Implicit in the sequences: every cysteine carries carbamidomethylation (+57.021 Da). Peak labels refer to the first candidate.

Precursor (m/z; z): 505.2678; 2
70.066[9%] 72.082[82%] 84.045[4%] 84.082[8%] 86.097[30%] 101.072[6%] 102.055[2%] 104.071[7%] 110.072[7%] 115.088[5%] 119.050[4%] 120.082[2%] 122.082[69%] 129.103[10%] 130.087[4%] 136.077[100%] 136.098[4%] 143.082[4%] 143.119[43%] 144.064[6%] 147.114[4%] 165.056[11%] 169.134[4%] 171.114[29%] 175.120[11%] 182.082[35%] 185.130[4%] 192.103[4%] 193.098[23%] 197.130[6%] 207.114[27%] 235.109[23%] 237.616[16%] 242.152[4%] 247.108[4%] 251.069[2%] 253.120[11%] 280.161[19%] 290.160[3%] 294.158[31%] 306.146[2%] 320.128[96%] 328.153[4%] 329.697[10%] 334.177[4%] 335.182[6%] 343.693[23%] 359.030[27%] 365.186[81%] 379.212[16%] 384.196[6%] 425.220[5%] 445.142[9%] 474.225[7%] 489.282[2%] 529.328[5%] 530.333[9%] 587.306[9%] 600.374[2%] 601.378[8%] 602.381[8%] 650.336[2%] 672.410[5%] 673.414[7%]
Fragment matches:
- y1 +Y, 182.082
- y2 +A, 253.120
- b4, 474.225
- b4^2, 237.616
- b5 +L, 587.306
- b5^2, 294.158
- b6^2 +V, 343.693
- b7^2 +A, 379.212
- y2-18, 235.109
- y3-18, 306.146
- b3-18, 328.153
- b6-17^2, 335.182
- VAA internal, 242.152
- imm(V), 72.082
- imm(Q-17), 84.045
- imm(L/I), 86.097
- imm(Q), 101.072
- imm(H), 110.072
- imm(Y), 136.077
Assignment: HAHQLVAAY [almost certain]
Error: +6.9 ppm
Intensity explained: 40%
Cleavages seen: 5 of 8
Protein match: Putative vitellogenin-1 (A0A4D5RGV6)
Precursor neutral mass: 1008.521 Da
Specificity: one end was not made by the enzyme
Order not shown by the fragments: H1-Q4

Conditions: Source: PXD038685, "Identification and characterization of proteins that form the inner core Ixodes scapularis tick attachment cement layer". The study's record names Ixodes scapularis and Oryctolagus cuniculus. Sample conditions: extract: urea protein extract, trypsin digest. The proteins had been digested by trypsin. Which instrument? Q Exactive HF.